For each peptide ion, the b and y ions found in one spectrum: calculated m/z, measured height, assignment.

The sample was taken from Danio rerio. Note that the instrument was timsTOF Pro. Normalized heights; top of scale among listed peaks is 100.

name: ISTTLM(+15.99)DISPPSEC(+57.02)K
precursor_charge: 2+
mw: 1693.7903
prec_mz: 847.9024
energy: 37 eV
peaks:
307.143 (12%) "y2" | 403.219 (71%) "b4" | 436.186 (38%) "y3" | 516.303 (37%) "b5" | 523.218 (100%) "y4" |
620.271 (22%) "y5" | 663.338 (48%) "b6" | 717.324 (83%) "y6" | 778.365 (10%) "b7" | 804.356 (24%) "y7" |
891.449 (39%) "b8" | 917.440 (54%) "y8" | 978.481 (11%) "b9" | 1032.467 (28%) "y9" | 1179.502 (10%) "y10"
$$$$

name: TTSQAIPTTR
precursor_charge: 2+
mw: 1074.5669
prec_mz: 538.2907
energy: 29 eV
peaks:
290.135 (70%) "b3" | 418.193 (26%) "b4" | 474.267 (70%) "y4" | 489.230 (9%) "b5" | 587.351 (30%) "y5" |
602.314 (38%) "b6" | 658.388 (100%) "y6" | 786.447 (10%) "y7" | 873.479 (20%) "y8" | 901.463 (17%) "b9" |
974.527 (22%) "y9"
$$$$

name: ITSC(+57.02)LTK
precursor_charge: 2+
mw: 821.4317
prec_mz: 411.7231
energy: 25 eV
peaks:
215.139 (42%) "b2" | 248.160 (66%) "y2" | 361.245 (52%) "y3" | 462.202 (43%) "b4" | 521.275 (46%) "y4" |
608.307 (100%) "y5" | 709.355 (70%) "y6"
$$$$

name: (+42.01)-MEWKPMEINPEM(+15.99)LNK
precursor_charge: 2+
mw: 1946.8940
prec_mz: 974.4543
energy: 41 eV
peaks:
261.156 (100%) "y2" | 303.101 (34%) "b2" | 489.180 (59%) "b3" | 521.275 (16%) "y4" | 617.275 (39%) "b4" |
747.371 (86%) "y6" | 845.368 (17%) "b6" | 861.413 (16%) "y7" | 974.411 (16%) "b7" | 974.498 (22%) "y8" |
1087.495 (53%) "b8" | 1103.540 (14%) "y9" | 1201.538 (17%) "b9" | 1331.633 (34%) "y11"
$$$$

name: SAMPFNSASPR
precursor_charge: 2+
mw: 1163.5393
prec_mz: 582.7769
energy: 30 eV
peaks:
272.172 (27%) "y2" | 290.117 (17%) "b3" | 359.204 (22%) "y3" | 387.170 (25%) "b4" | 430.241 (26%) "y4" |
517.273 (33%) "y5" | 534.238 (11%) "b5" | 631.316 (60%) "y6" | 648.281 (46%) "b6" | 735.313 (5%) "b7" |
778.384 (58%) "y7" | 875.437 (100%) "y8" | 1006.477 (17%) "y9"
$$$$

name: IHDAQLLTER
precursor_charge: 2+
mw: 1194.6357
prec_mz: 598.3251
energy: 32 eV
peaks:
251.150 (34%) "b2" | 304.162 (10%) "y2" | 366.177 (46%) "b3" | 405.209 (19%) "y3" | 437.214 (11%) "b4" |
518.293 (28%) "y4" | 565.273 (36%) "b5" | 631.377 (38%) "y5" | 678.357 (19%) "b6" | 759.436 (48%) "y6" |
791.441 (4%) "b7" | 830.473 (54%) "y7" | 892.489 (7%) "b8" | 945.500 (100%) "y8" | 1021.531 (8%) "b9" |
1082.559 (4%) "y9"
$$$$

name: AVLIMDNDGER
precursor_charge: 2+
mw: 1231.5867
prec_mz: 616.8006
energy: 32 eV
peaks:
284.197 (38%) "b3" | 361.183 (47%) "y3" | 397.281 (15%) "b4" | 476.210 (16%) "y4" | 528.321 (8%) "b5" |
590.253 (34%) "y5" | 705.280 (52%) "y6" | 836.320 (100%) "y7" | 949.404 (41%) "y8" | 1062.488 (19%) "y9"
$$$$